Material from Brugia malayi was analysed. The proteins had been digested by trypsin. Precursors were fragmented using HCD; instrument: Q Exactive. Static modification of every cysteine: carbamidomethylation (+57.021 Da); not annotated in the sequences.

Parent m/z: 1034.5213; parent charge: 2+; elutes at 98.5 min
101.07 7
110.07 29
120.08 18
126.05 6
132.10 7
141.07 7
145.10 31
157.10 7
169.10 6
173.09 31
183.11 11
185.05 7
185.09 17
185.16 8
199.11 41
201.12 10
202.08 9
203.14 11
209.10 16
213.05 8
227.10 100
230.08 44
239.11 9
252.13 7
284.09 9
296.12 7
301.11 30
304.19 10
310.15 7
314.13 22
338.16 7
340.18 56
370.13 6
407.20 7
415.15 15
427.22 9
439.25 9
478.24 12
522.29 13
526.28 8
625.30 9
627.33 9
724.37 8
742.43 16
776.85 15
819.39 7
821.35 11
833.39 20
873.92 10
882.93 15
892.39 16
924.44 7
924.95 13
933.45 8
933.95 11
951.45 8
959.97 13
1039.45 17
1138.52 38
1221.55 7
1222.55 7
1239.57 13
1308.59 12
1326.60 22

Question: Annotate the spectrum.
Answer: y1 +L 132.10, y2 +A 203.14, y3 +T 304.19, y7 742.43, b2 +ND 230.08, b3 +A 301.11, b4 +N 415.15, b8 821.35, b9 +A 892.39, b10 +F 1039.45, b11 +V 1138.52, b12 +T 1239.57, b13 +S 1326.60, b15²⁺ +PE 776.85, b16²⁺ +L 833.39, b17²⁺ +V 882.93, b18²⁺ +T 933.45, b2-NH3 213.05, b3-NH3 284.09, b12-H2O 1221.55, b12-NH3 1222.55, b13-H2O 1308.59, b17-H2O²⁺ 873.92, b18-H2O²⁺ 924.44, b19-H2O²⁺ 959.97, a2 202.08, int. AT-CO 145.10, int. SP-CO 157.10, int. PA 169.10, int. AT 173.09, int. VT-H2O 183.11, int. SP 185.09, int. PE-CO 199.11, int. VT 201.12, int. HA 209.10, int. PE 227.10, int. TH 239.11, int. SPE-H2O 296.12, int. ATH 310.15, int. SPE 314.13, int. PEL 340.18, int. PATH 407.20, int. SPEL 427.22, int. PELV 439.25, int. PATHA 478.24, int. PATHAF 625.30, immonium H 110.07, immonium F 120.08, b18-H2O²⁺ 13C 924.95, b18²⁺ 13C 933.95

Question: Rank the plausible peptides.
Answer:
- NDANPATHAFVTSPELVTAL	99%

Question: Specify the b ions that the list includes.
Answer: b2, b3, b4, b8, b9, b10, b11, b12, b13, b15, b16, b17 and b18.

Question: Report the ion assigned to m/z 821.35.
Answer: m/z 821.35 is assigned as b8, that is, the first 8 residues (NDANPATH), charge 1+.